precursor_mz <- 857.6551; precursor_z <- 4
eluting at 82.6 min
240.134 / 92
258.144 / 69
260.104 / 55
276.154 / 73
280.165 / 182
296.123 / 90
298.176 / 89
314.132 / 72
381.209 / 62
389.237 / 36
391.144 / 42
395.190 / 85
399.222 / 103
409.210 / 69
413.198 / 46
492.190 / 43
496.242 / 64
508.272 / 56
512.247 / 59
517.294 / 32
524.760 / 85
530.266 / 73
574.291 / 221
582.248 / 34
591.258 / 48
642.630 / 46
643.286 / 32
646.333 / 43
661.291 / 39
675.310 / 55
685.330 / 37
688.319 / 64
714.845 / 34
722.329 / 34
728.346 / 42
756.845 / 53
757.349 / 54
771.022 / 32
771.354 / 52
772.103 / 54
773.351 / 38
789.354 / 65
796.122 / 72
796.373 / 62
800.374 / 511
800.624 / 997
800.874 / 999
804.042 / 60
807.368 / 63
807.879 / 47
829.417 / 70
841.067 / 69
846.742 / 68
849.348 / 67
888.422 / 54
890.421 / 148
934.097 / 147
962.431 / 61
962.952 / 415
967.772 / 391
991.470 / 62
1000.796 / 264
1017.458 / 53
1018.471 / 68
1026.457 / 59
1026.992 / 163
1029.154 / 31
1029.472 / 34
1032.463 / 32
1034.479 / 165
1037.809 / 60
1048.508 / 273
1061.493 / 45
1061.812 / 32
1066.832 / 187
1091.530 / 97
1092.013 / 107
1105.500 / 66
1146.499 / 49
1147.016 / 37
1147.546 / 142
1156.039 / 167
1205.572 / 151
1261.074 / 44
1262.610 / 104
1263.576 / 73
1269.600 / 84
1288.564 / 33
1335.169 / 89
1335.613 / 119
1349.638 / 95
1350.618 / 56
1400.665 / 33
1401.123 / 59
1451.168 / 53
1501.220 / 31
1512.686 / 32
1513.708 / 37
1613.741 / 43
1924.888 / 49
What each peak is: 276.154 -> y2 | 389.237 -> y3 | 517.294 -> y4 | 646.333 -> y5 | 991.470 -> y8 | 496.242 -> y8^2+ | 1048.508 -> y9 | 524.760 -> y9^2+ | 574.291 -> y10^2+ | 1262.610 -> y11 | 1349.638 -> y12 | 675.310 -> y12^2+ | 1512.686 -> y13 | 756.845 -> y13^2+ | 1613.741 -> y14 | 807.368 -> y14^2+ | 1924.888 -> y17 | 962.952 -> y17^2+ | 1026.992 -> y18^2+ | 1091.530 -> y19^2+ | 1156.039 -> y20^2+ | 771.022 -> y20^3+ | 1205.572 -> y21^2+ | 804.042 -> y21^3+ | 1269.600 -> y22^2+ | 846.742 -> y22^3+ | 890.421 -> y23^3+ | 1400.665 -> y24^2+ | 934.097 -> y24^3+ | 1451.168 -> y25^2+ | 967.772 -> y25^3+ | 1000.796 -> y26^3+ | 1034.479 -> y27^3+ | 1066.832 -> y28^3+ | 800.374 -> y28^4+ | 1017.458 -> b9 | 258.144 -> y2-18 | 1018.471 -> y18-17^2+ | 1147.016 -> y20-18^2+ | 1147.546 -> y20-17^2+ | 1261.074 -> y22-17^2+ | 409.210 -> b4-18 | 508.272 -> b5-18 | 298.176 -> a3 | 260.104 -> int. MQ | 296.123 -> int. DPT-18 | 314.132 -> int. DPT | 391.144 -> int. MMQ | 399.222 -> int. PTVT | 413.198 -> int. DPTV | 492.190 -> int. TMMQ | 757.349 -> y13^2+ iso1 | 771.354 -> y20^3+ iso1 | 800.624 -> y28^4+ iso1 | 800.874 -> y28^4+ iso2
First choice: IDPTVTMMQVEEKPDVTYSDVGGC[Carbamidomethyl]KEQIEK as its M+1 isotope (highly likely)
Mods: carbamidomethylation on C24
Calculated monoisotopic mass: 3425.6041 Da
Explained intensity: 75%
Bonds covered: 23 of 29
Precursor neutral mass: 3426.591 Da (M+1 peak)

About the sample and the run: The specimen is from Cricetulus griseus. Conditions of this sample: strain: CHO-K1 (monoclonal antibody producing); material: cells; medium: SFM-II; treatment: 37 °C (no shift). The proteins underwent trypsin digestion. Spectra were acquired by HCD fragmentation; the instrument was Orbitrap Eclipse.